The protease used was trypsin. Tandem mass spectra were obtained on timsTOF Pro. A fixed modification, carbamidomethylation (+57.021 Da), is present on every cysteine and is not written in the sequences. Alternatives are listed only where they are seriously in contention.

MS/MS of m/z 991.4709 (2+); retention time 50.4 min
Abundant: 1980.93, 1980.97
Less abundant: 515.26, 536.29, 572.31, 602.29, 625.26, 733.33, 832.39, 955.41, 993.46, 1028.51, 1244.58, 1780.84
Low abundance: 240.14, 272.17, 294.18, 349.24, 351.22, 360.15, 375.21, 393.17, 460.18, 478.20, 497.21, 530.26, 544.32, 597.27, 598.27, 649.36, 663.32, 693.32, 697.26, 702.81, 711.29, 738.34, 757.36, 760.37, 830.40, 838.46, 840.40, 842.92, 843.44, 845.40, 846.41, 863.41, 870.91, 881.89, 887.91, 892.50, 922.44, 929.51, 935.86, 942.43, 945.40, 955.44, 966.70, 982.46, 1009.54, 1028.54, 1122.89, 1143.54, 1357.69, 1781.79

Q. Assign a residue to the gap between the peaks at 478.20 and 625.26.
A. A difference of 147.06 is observed; it matches phenylalanine (F), residue mass 147.07.

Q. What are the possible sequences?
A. YEQGFITDPVVMSPNER, 0.99

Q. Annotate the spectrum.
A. 393.17 -> a3; 460.18 -> b4-H2O; 478.20 -> b4; 515.26 -> y4; 597.27 -> a5; 602.29 -> y5; 625.26 -> b5; 733.33 -> y6; 738.34 -> b6; 832.39 -> y7; 845.40 -> y15^2; 982.46 -> precursor-H2O^2; 1028.51 -> y9; 1143.54 -> y10; 1244.58 -> y11; 1357.69 -> y12

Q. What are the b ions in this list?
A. b4, b5 and b6.